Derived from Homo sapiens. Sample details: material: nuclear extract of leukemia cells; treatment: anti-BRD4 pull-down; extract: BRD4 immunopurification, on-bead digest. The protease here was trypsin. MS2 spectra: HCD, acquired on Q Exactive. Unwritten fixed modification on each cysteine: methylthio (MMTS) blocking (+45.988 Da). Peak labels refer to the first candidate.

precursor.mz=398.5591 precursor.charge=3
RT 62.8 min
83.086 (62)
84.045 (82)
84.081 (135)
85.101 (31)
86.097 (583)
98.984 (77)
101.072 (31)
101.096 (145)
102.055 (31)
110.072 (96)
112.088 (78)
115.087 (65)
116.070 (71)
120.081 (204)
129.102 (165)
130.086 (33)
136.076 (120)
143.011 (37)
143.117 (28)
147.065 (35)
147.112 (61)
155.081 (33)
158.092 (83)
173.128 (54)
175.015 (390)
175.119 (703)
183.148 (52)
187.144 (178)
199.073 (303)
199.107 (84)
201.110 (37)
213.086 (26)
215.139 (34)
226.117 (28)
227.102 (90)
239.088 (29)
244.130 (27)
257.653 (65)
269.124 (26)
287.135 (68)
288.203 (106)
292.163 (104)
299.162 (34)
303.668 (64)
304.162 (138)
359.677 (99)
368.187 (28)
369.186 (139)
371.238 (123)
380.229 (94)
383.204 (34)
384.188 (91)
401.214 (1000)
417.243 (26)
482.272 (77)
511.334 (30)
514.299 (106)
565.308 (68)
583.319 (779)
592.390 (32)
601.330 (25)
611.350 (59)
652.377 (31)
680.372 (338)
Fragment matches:
imm. E-H2O	84.045
imm. L/I	86.097
imm. E	102.055
imm. R-NH3	112.088
y1-NH3	158.092
y1	175.119
a2	187.144
internal-PE-CO	199.107
y3^2	201.110
internal-PD	213.086
b2	215.139
internal-PE	227.102
y4^2	257.653
y2-NH3	287.135
b5^2	292.163
y2	304.162
internal-RPD	369.186
b3	371.238
y3-H2O	383.204
y3-NH3	384.188
y3	401.214
internal-LRPD	482.272
y4	514.299
b5-H2O	565.308
b5	583.319
y5	611.350
a6	652.377
b6	680.372
Candidate peptides:
1. TLRPDPLPER (prob. 0.99)
Mods: none
Elemental formula: C52H88N16O16
Calculated monoisotopic mass: 1192.6564 Da
Error: -0.8 ppm
Share of listed intensity explained: 65%
Bond coverage: 7 of 9
Protein's organism: Homo sapiens
Specificity: one end was not made by the enzyme